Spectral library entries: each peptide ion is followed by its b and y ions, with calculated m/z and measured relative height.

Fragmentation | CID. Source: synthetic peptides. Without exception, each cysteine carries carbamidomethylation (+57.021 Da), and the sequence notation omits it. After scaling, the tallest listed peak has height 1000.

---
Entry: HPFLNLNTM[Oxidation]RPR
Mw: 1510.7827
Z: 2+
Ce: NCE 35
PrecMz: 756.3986
peakList:
  235.119: 329  # b2
  272.172: 188  # y2
  382.187: 53  # b3
  418.724: 3  # b7++
  428.273: 74  # y3
  452.245: 30  # y7++
  469.248: 94  # b8++
  495.271: 44  # b4
  509.267: 5  # y8++
  542.766: 37  # b9++
  575.308: 38  # y4
  609.314: 175  # b5
  620.816: 89  # b10++
  639.343: 882  # y10++
  669.343: 235  # b11++
  676.356: 107  # y5
  687.869: 1000  # y11++
  722.398: 167  # b6
  790.399: 28  # y6
  836.441: 58  # b7
  903.483: 75  # y7
  937.489: 52  # b8
  1017.526: 82  # y8
  1084.524: 42  # b9
  1130.610: 153  # y9
  1240.625: 214  # b10
  1277.678: 156  # y10
  1337.678: 34  # b11
  1374.731: 12  # y11

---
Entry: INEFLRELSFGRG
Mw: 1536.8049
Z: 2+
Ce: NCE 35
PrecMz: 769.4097
peakList:
  228.134: 42  # b2
  232.140: 6  # y2
  289.162: 45  # y3
  357.177: 87  # b3
  383.198: 95  # y7++
  387.219: 2  # b6++
  436.230: 127  # y4
  461.249: 34  # y8++
  504.245: 45  # b4
  508.282: 24  # b8++
  517.791: 36  # y9++
  523.262: 291  # y5
  591.325: 1000  # y10++
  617.329: 31  # b5
  625.332: 38  # b10++
  636.346: 426  # y6
  655.846: 96  # y11++
  712.868: 92  # y12++
  731.894: 734  # b12++
  765.389: 9  # y7
  773.430: 31  # b6
  902.473: 228  # b7
  921.490: 22  # y8
  1015.557: 219  # b8
  1034.574: 19  # y9
  1102.589: 114  # b9
  1181.643: 4  # y10
  1249.658: 120  # b10
  1306.679: 69  # b11
  1310.685: 4  # y11

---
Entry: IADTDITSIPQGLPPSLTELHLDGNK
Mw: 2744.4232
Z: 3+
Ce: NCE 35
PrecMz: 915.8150
peakList:
  273.648: 1  # y5++
  300.155: 9  # b3
  318.177: 32  # y3
  342.177: 1  # y6++
  401.203: 17  # b4
  433.204: 4  # y4
  463.241: 2  # y8++
  513.764: 7  # y9++
  516.230: 12  # b5
  546.288: 17  # y5
  570.306: 2  # y10++
  613.822: 21  # y11++
  629.314: 31  # b6
  662.349: 27  # y12++
  683.347: 41  # y6
  710.875: 1000  # y13++
  730.362: 10  # b7
  767.417: 24  # y14++
  795.928: 122  # y15++
  796.431: 122  # y7
  817.394: 17  # b8
  925.474: 17  # y8
  930.478: 54  # b9
  965.026: 10  # y18++
  1026.521: 33  # y9
  1027.531: 12  # b10
  1139.605: 12  # y10
  1155.589: 14  # b11
  1157.120: 2  # b22++
  1212.611: 16  # b12
  1223.645: 56  # y23++
  1226.638: 10  # y11
  1243.145: 2  # b24++
  1300.166: 2  # b25++
  1316.677: 20  # y25++
  1323.690: 46  # y12
  1325.695: 122  # b13
  1420.743: 385  # y13
  1422.747: 14  # b14
  1519.800: 1  # b15
  1533.827: 2  # y14
  1590.849: 6  # y15
  1606.832: 1  # b16

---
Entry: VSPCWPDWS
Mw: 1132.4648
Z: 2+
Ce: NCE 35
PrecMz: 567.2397
peakList:
  187.108: 10  # b2
  284.160: 2  # b3
  292.129: 13  # y2
  407.156: 23  # y3
  444.191: 112  # b4
  504.209: 952  # y4
  630.270: 1000  # b5
  690.288: 89  # y5
  727.323: 35  # b6
  842.350: 34  # b7
  850.319: 3  # y6
  947.372: 20  # y7
  1028.429: 35  # b8
  1034.404: 2  # y8

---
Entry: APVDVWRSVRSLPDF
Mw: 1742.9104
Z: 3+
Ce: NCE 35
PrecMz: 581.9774
peakList:
  166.086: 22  # y1
  169.097: 15  # b2
  268.166: 19  # b3
  281.113: 9  # y2
  378.166: 101  # y3
  383.193: 25  # b4
  412.724: 30  # b7++
  417.229: 12  # y7++
  456.240: 37  # b8++
  460.745: 3  # y8++
  482.261: 26  # b5
  491.250: 259  # y4
  505.775: 7  # b9++
  538.796: 23  # y9++
  583.825: 1  # b10++
  627.341: 14  # b11++
  631.836: 55  # y10++
  668.340: 11  # b6
  681.370: 130  # y11++
  683.883: 502  # b12++
  732.410: 11  # b13++
  734.383: 16  # y6
  738.883: 558  # y12++
  788.418: 1000  # y13++
  789.923: 839  # b14++
  824.441: 5  # b7
  833.452: 4  # y7
  836.944: 216  # y14++
  911.473: 1  # b8
  920.484: 14  # y8